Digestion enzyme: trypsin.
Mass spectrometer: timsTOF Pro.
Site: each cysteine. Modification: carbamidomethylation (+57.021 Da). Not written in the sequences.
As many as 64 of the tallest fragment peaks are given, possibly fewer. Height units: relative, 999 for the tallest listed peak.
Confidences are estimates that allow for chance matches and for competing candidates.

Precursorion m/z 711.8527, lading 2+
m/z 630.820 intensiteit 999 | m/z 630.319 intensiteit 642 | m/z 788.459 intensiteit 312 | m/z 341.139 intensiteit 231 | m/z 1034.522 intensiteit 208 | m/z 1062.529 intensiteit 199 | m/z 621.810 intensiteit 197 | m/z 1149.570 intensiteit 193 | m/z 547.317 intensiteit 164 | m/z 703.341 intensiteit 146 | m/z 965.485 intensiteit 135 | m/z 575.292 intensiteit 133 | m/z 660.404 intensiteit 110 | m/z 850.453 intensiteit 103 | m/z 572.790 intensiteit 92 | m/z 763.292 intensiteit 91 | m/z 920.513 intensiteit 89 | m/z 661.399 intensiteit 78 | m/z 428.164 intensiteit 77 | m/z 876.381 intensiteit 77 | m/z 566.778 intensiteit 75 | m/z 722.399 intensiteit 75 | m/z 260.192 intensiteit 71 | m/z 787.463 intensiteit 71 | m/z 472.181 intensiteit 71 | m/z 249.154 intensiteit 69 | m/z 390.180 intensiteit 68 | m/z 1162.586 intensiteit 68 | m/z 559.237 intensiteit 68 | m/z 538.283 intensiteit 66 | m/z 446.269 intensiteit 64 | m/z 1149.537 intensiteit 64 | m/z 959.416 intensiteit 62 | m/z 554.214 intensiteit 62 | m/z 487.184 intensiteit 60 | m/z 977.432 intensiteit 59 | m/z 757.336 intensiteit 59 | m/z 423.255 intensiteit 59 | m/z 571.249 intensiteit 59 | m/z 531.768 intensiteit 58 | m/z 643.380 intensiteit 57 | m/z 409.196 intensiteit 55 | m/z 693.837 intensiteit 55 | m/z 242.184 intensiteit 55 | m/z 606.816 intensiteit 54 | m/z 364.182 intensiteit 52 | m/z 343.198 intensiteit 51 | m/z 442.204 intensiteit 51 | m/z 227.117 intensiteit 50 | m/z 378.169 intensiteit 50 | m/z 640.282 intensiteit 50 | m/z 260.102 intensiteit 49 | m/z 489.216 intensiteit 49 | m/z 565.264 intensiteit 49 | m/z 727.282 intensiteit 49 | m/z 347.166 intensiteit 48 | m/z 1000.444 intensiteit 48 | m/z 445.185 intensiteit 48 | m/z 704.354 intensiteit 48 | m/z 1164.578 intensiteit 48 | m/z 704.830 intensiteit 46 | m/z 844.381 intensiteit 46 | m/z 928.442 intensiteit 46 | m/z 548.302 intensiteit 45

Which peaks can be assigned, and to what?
[(260.192, "y2+ +LK"), (446.269, "y3+ +W"), (547.317, "y4+ +T"), (660.404, "y5+ +L"), (788.459, "y6+ +Q"), (1034.522, "y8+ +DM"), (1162.586, "y9+ +Q"), (630.319, "y10++ +P"), (763.292, "b6+"), (876.381, "b7+ +L"), (977.432, "b8+ +T"), (242.184, "y2-H2O+"), (643.380, "y5-NH3+"), (572.790, "y9-H2O++"), (621.810, "y10-NH3++"), (487.184, "b4-NH3+"), (959.416, "b8-H2O+"), (703.341, "p-NH3++"), (341.139, "internal PQD"), (472.181, "internal PQDM")]

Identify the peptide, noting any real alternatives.
YPQDMQLTWLK (almost certain)

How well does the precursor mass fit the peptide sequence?
The theoretical m/z is 711.8579, which gives an error of -7.4 ppm.